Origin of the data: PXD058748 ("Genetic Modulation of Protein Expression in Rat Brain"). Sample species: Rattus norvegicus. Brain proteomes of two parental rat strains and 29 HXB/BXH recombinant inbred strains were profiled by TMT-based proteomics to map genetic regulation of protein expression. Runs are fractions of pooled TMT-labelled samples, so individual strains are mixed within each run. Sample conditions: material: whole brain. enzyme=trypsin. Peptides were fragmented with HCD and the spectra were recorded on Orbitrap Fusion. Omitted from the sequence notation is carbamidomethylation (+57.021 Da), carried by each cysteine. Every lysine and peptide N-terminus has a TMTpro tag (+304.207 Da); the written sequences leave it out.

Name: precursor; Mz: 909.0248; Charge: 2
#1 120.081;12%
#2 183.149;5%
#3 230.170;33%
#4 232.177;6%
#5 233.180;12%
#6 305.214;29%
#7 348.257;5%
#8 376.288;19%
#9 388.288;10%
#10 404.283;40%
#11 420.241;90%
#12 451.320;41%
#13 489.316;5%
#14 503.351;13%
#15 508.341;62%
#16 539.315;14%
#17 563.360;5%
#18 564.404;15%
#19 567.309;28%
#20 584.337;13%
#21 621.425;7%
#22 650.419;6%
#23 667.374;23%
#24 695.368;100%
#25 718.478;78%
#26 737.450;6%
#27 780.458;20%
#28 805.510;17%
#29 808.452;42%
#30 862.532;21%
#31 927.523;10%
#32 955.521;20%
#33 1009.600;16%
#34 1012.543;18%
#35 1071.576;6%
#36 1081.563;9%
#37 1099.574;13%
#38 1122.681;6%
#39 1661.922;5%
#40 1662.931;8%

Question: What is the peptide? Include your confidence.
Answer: {"DFQLFGSPLGK": "high, 99%"}

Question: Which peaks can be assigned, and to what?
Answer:
120.081 imm(F)
305.214 whole tag
420.241 b1
451.320 y1
508.341 y2
539.315 a2
567.309 b2
621.425 y3
667.374 a3
695.368 b3
718.478 y4
780.458 a4
805.510 y5
808.452 b4
862.532 y6
927.523 a5
955.521 b5
1009.600 y7
1012.543 b6
1071.576 a7
1081.563 b7-H2O
1099.574 b7
1122.681 y8

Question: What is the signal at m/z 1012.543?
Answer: For m/z 1012.543, the assignment is b6: the first 6 residues (DFQLFG), charge 1+.

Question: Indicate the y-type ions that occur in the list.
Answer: y1, y2, y3, y4, y5, y6, y7 and y8.

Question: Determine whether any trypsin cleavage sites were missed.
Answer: No site was missed.